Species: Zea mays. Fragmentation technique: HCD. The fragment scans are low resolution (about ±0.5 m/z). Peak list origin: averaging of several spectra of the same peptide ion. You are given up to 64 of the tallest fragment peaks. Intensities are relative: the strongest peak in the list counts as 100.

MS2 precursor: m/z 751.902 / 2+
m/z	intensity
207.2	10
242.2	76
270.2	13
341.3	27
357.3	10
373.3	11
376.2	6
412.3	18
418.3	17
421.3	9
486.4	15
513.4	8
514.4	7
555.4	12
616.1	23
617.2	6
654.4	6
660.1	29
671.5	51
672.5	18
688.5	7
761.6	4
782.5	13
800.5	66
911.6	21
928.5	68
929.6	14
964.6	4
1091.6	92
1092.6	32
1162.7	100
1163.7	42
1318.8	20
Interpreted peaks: 671.5 (y6+), 800.5 (y7+ +E), 928.5 (y8+ +Q), 1091.6 (y9+ +Y), 1162.7 (y10+ +A), 1318.8 (y12+ +GV), 660.1 (y12++), 242.2 (b3+ +ALG), 341.3 (b4+ +V), 412.3 (b5+ +A), 555.4 (y5-NH3+), 654.4 (y6-NH3+), 782.5 (y7-H2O+), 911.6 (y8-NH3+), 672.5 (y6+ isotope), 929.6 (y8+ isotope), 1092.6 (y9+ isotope), 1163.7 (y10+ isotope)
Proposed sequence: ALGVAYQEVPDGRK
Assignment confidence: high, 99%
Other candidates: none found
PTMs: none
Chemical formula: C66H107N19O21
Explained intensity: 82%